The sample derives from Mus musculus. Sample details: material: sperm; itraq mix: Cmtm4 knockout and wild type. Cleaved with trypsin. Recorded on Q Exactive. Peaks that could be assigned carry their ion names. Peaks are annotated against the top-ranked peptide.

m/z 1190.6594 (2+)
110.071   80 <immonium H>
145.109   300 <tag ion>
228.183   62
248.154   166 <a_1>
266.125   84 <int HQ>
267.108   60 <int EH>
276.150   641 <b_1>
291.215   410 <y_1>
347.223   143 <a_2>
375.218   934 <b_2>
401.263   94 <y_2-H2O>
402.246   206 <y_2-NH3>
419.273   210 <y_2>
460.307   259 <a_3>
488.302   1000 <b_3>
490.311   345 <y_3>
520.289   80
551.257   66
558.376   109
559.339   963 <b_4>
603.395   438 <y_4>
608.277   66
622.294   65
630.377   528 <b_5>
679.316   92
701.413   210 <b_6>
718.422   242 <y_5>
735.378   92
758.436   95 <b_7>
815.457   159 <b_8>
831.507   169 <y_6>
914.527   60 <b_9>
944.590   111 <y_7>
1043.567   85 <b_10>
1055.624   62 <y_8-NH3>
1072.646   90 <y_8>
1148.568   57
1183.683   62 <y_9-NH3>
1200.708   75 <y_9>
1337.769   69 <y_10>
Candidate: [iTRAQ4plex]-MVLAAAGGVEHQQLLDLAQK[iTRAQ4plex]
Assignment confidence: near certain, 99%
Mods: an iTRAQ 4-plex tag on the N-terminus and an iTRAQ 4-plex tag on K20; Calculated mass: 2379.3188 Da; Precursor error: -6.1 ppm; Intensity explained: 92%; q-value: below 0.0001